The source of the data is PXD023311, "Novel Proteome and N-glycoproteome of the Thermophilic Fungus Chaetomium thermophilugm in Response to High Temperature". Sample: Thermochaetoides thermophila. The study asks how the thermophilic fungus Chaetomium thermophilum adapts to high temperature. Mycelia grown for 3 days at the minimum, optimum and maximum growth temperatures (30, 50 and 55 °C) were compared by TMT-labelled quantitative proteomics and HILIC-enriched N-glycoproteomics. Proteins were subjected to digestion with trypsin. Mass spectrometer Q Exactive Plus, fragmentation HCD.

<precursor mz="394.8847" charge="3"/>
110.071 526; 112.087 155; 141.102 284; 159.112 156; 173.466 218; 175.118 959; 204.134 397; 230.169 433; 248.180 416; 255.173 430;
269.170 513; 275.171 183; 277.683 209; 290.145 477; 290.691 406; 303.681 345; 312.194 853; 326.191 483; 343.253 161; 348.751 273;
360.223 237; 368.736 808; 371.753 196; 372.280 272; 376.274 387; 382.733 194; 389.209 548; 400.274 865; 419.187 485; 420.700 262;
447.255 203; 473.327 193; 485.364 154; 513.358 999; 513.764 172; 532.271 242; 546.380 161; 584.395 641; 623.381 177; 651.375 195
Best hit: [TMT6plex]-LH[Carbamidomethyl]NLEDR, probability 90%
Modified residues: a TMT 6/10/11-plex tag on the N-terminus and carbamidomethylation on H2 | Share of listed intensity explained: 39% | Cleavages seen: 6 of 6 | Protein: Hydrolase-like protein (CTHT_0049390, G0SB94) | Observed mass: 1181.632 Da | Order not shown by the fragments: none
Ion assignments:
110.071 526 = Imm-H; 112.087 155 = Imm-R-NH3; 141.102 284 = ?; 159.112 156 = ?; 173.466 218 = ?; 175.118 959 = y1; 204.134 397 = ?; 230.169 433 = whole tag; 248.180 416 = ?; 255.173 430 = ?;
269.170 513 = b2++; 275.171 183 = ?; 277.683 209 = ?; 290.145 477 = y2; 290.691 406 = ?; 303.681 345 = ?; 312.194 853 = ?; 326.191 483 = b3++; 343.253 161 = b1; 348.751 273 = ?;
360.223 237 = ?; 368.736 808 = ?; 371.753 196 = ?; 372.280 272 = ?; 376.274 387 = ?; 382.733 194 = b4++; 389.209 548 = p-NH3+++; 400.274 865 = ?; 419.187 485 = y3; 420.700 262 = y6++;
447.255 203 = b5++; 473.327 193 = ?; 485.364 154 = ?; 513.358 999 = ?; 513.764 172 = ?; 532.271 242 = y4; 546.380 161 = ?; 584.395 641 = ?; 623.381 177 = a3; 651.375 195 = b3